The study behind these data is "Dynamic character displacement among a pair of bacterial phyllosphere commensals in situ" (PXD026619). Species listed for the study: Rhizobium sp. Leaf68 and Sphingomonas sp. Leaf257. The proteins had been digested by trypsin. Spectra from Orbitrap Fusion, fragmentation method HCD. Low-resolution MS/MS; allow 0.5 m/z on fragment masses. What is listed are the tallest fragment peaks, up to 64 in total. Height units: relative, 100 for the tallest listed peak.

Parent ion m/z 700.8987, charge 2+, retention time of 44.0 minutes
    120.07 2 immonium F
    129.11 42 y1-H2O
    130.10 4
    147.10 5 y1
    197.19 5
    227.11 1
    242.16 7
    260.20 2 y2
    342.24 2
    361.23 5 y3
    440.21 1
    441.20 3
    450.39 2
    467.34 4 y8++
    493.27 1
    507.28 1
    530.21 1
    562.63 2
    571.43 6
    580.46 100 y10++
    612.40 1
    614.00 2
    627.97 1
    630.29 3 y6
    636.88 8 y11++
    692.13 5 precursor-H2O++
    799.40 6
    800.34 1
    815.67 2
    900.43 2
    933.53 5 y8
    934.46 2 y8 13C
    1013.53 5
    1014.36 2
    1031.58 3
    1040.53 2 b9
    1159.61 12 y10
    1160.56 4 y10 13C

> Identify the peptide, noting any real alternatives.
KIPEFRPGDTLK (confident, 99%)